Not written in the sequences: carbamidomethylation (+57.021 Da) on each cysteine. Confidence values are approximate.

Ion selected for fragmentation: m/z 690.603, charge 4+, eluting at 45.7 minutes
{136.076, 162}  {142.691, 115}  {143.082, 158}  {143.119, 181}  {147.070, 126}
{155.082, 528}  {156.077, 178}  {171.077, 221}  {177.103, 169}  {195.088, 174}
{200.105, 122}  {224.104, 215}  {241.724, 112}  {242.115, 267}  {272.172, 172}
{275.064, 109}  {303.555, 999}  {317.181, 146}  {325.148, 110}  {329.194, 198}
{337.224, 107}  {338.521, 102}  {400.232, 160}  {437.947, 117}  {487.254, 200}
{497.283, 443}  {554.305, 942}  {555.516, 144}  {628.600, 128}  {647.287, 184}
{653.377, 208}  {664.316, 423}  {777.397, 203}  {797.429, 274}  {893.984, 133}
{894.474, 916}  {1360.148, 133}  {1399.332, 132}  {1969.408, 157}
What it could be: {"GHNGLQGLPGLAGQHGDQGAPGSVGPAGPR": 0.90}
Monoisotopic mass: 2758.3648 Da; Protein: Collagen type I alpha 2 chain (COL1A2, F6RTI8); Species: Equus caballus; Order not shown by the fragments: G1-H2, N3-G7, P9-A20, G22-S23, P29-R30
Labelled peaks: 272.172 y2, 329.194 y3, 400.232 y4, 497.283 y5, 554.305 y6, 653.377 y7, 797.429 y9, 894.474 y10, 195.088 b2, 664.316 b7, 777.397 b8, 647.287 b7-NH3, 155.082 int(PG), 224.104 int(PGS-H2O), 242.115 int(PGS)

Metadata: Organism: Equus caballus. Experimental condition: material: dentin. Digestion protease: trypsin. Run on Q Exactive HF.